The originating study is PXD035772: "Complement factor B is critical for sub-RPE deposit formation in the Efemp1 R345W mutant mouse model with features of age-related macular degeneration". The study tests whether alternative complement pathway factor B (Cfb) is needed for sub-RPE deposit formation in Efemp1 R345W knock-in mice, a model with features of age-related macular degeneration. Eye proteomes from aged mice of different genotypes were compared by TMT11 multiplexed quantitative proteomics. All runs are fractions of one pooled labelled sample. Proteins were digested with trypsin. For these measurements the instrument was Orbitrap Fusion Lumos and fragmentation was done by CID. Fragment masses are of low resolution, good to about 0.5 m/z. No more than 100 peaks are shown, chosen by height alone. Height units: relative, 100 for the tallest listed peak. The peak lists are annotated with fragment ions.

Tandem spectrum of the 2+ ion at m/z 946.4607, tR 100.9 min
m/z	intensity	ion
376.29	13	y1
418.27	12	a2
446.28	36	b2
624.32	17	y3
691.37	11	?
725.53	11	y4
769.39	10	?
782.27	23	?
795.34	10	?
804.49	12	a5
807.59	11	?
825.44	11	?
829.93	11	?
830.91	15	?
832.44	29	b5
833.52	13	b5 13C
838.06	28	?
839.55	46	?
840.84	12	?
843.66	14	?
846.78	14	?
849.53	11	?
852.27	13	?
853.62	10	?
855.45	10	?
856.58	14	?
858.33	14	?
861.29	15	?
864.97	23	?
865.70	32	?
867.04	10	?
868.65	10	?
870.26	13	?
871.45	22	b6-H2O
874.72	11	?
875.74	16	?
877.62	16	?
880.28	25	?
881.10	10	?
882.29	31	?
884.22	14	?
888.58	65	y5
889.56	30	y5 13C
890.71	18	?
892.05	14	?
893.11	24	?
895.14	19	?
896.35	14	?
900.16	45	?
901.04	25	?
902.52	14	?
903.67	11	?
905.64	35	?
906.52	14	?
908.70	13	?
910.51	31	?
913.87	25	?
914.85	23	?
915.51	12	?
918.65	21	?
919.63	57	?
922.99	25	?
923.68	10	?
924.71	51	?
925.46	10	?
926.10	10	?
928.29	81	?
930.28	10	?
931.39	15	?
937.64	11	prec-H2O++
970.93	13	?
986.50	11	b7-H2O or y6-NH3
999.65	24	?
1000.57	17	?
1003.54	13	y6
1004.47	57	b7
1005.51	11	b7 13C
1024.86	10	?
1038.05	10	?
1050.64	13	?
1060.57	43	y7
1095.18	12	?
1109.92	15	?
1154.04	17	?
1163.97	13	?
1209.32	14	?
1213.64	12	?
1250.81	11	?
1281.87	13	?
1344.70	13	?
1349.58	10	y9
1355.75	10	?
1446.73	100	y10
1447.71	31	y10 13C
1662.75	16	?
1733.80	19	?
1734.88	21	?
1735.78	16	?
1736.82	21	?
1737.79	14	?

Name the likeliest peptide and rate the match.
[TMT6plex]-SEPC[Carbamidomethyl]EGDYTFTK[TMT6plex] (prob. 99%)

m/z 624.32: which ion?
You are looking at y3 at m/z 624.32, which corresponds to the last 3 residues (FTK), charge 1+.

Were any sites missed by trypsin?
No missed cleavages.

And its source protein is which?
Interferon-induced very large GTPase 1 (Gvin1, Q80SU7), residues 2020 to 2031; the same sequence is also encoded elsewhere (other genes: 1).

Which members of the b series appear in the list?
b2, b5 and b7.